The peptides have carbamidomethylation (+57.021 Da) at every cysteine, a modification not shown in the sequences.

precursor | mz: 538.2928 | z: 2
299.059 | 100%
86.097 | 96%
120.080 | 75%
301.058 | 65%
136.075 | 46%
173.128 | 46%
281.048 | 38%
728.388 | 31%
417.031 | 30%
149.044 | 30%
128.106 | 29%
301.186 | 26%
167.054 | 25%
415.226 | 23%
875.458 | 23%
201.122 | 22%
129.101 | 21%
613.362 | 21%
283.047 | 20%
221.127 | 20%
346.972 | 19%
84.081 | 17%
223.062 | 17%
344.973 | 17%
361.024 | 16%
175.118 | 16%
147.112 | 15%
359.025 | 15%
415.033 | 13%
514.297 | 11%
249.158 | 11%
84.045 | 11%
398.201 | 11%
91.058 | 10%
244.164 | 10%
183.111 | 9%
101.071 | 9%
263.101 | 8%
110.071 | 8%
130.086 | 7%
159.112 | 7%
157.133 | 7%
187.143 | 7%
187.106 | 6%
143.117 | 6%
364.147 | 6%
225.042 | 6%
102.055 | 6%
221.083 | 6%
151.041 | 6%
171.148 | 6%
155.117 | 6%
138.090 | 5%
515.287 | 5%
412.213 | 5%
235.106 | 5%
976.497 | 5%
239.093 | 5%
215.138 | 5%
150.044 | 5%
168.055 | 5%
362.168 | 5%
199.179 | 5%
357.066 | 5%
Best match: VTFDVVNGPK [99%]
Modifications: none; Elemental formula: C49H78N12O15; Calculated mass: 1074.5710 Da; Precursor mass error: +0.1 ppm; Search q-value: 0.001; Source protein: Cold-shock DNA-binding protein family (CDV28_10110, A0A521G513); Neutral mass: 1074.571 Da
Identified fragments: y1 = 147.112, y2 = 244.164, y3 = 301.186, y4 = 415.226, y5 = 514.297, y6 = 613.362, y7 = 728.388, y8 = 875.458, y9 = 976.497, b2 = 201.122, y1-H2O = 129.101, y1-NH3 = 130.086, y4-NH3 = 398.201, b2-H2O = 183.111, a2 = 173.128, int. FDV = 362.168, int. TFD = 364.147, imm K-NH3 = 84.081, imm F = 120.080

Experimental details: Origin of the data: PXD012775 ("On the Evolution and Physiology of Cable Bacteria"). Taxonomy: Candidatus Electronema. Experimental condition: material: freshwater sediment enrichment lysate. Protease: trypsin. Data were collected on Q Exactive. Processing: isotope clusters collapsed and converted to charge 1; other peaks left as measured.